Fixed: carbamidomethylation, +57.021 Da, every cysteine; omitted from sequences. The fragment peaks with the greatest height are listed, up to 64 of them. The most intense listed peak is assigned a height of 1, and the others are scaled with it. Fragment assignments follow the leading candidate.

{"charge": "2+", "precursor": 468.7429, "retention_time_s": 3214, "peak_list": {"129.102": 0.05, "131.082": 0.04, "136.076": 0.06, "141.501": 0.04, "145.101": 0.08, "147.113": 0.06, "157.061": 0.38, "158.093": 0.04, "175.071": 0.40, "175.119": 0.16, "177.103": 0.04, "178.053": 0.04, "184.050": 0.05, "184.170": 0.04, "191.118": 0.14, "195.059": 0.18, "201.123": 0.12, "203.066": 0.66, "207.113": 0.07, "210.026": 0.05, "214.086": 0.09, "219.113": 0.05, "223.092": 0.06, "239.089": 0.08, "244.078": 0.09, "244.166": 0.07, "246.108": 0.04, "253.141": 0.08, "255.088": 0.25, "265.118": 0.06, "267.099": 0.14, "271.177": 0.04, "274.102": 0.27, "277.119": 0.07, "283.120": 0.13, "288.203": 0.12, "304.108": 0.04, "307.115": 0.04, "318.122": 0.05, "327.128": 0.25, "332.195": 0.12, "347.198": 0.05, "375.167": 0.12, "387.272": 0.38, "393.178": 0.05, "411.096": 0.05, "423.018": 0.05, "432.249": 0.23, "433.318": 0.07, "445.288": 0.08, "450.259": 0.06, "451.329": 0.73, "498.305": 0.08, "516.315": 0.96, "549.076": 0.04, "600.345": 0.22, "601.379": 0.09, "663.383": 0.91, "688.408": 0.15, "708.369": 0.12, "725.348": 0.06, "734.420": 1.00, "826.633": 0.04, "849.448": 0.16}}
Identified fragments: {"175.119": "y1", "288.203": "y2", "387.272": "y3", "516.315": "y4", "663.383": "y5", "332.195": "y5^2", "734.420": "y6", "849.448": "y7", "203.066": "b2", "274.102": "b3", "158.093": "y1-NH3", "271.177": "y2-NH3", "498.305": "y4-H2O", "175.071": "a2", "246.108": "a3", "191.118": "int AF-CO", "219.113": "int AF", "277.119": "int FE"}
Peptide candidates:
1) SDAFEVLR - 99%
PTMs: none | Elemental formula: C41H65N11O14 | Monoisotopic mass: 935.4712 Da | Precursor error: +0.0 ppm | Protein: CBS domain protein (cbdbA904, A0A916P4Y4) | Protein positions: 79-86 | Residues whose order the peaks leave open: none

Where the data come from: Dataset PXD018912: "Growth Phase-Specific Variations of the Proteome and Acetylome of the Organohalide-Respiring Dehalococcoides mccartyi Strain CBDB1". The biological source of the sample is Dehalococcoides mccartyi CBDB1. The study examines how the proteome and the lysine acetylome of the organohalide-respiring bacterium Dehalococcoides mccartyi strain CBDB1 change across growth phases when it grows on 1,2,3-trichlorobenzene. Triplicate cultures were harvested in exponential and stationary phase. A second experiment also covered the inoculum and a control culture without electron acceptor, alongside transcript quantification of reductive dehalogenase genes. Experimental condition: strain: CBDB1; material: cells; medium: carbonate-buffered synthetic medium with acetate, hydrogen and 1,2,3-trichlorobenzene. Proteins were subjected to digestion with trypsin.